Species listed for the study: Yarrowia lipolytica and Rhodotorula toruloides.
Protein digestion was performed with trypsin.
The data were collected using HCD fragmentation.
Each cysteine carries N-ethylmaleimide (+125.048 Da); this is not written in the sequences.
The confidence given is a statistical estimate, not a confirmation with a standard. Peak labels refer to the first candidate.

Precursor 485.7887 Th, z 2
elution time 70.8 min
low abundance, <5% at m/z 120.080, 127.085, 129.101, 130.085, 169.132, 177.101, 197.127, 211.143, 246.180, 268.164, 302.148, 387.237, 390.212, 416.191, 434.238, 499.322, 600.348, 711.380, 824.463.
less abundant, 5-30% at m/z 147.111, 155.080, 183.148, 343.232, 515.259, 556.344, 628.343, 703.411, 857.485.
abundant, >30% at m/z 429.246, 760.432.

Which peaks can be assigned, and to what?
147.11 is y(1) +K | 246.18 is y(2) +V | 343.23 is y(3) +P | 499.32 is y(5) +GV | 556.34 is y(6) +G | 703.41 is y(7) +F | 760.43 is y(8) +G | 857.49 is y(9) +P | 429.25 is y(9)^2 | 211.14 is b(2) +LP | 268.16 is b(3) +G | 628.34 is b(7) | 824.46 is b(9) +PV | 129.10 is y(1)-18 | 130.09 is y(1)-17 | 183.15 is a(2) | 600.35 is a(7) | 127.09 is internal-PG-28 | 155.08 is internal-PG | 169.13 is internal-VP-28 | 197.13 is internal-VP | 302.15 is internal-PGF | 416.19 is internal-PGFGG | 515.26 is internal-PGFGGV | 120.08 is imm(F)

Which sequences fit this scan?
LPGFGGVPVK
Conf.: 99%